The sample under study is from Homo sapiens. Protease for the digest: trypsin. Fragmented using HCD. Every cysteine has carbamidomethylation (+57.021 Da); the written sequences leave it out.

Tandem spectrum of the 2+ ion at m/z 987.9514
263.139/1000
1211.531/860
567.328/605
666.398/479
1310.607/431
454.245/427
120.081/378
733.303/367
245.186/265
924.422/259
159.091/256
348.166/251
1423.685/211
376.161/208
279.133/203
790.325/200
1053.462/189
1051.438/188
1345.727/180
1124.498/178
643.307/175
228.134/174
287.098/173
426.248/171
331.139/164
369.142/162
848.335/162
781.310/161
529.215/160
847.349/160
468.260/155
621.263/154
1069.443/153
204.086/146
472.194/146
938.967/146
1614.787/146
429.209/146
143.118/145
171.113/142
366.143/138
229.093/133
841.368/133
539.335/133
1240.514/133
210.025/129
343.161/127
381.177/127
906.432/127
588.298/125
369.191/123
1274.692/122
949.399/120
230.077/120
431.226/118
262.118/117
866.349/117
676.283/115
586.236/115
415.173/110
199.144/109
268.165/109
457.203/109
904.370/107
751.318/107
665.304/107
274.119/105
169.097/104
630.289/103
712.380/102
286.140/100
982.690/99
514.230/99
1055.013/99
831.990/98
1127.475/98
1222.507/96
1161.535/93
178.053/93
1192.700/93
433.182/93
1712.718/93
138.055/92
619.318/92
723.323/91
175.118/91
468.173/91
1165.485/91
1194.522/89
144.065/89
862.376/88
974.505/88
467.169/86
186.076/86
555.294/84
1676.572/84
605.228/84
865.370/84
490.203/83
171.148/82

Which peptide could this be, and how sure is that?
VVS(ph)WLVSAEGSHPDPAPF
Conf.: almost certain, 99%

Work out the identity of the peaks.
immonium F at 120.08 | immonium W at 159.09 | a2 at 171.15 | b2 at 199.14 | y2 at 263.14 | b3-H3PO4 at 268.17 | b3 at 366.14 | int(PDPA) at 381.18 | y4 at 431.23 | b4-H3PO4 at 454.25 | int(S(ph)WL) at 467.17 | b5-H3PO4 at 567.33 | y6 at 643.31 | b5 at 665.30 | b6-H3PO4 at 666.40 | y9 at 924.42 | precursor-H3PO4^2 at 938.97 | y10 at 1053.46 | y11 at 1124.50 | y12 at 1211.53 | y13 at 1310.61 | y14 at 1423.69 | b16-H3PO4 at 1614.79

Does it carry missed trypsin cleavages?
Zero.

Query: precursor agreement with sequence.
The deviation from the calculated m/z of 987.9535 is -2.1 ppm.